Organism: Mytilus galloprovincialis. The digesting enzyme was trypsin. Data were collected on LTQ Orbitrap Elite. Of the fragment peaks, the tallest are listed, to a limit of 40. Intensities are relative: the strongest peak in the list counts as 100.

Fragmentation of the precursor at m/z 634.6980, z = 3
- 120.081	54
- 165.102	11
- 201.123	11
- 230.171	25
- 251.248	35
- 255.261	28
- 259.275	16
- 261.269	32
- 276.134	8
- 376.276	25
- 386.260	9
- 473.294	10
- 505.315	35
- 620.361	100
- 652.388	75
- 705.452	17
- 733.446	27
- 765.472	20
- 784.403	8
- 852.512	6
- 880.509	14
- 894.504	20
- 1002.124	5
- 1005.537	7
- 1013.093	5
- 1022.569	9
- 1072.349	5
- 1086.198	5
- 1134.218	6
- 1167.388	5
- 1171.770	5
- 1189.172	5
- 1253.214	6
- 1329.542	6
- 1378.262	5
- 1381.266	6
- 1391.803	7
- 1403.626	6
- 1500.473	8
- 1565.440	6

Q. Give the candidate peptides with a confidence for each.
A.
1) FK[TMT6plex]DIFQEIFEK[TMT6plex] (99%)

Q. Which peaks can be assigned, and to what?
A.
y1+: 376.28
y2+: 505.32
y3+: 652.39
y4+: 765.47
y6+: 1022.57
b3+: 620.36
b4+: 733.45
b5+: 880.51
y6-NH3+: 1005.54
a4+: 705.45
internal FQ: 276.13
internal K[TMT6plex]D: 473.29
immonium F: 120.08
cleaved tag: 230.17

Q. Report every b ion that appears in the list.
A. b3, b4 and b5.

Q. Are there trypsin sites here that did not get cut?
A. It contains 1, located after K2.

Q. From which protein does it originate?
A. Isocitrate dehydrogenase [NADP] (I1VYX6), residues 260 to 270 (other genes whose proteins hold it: 3).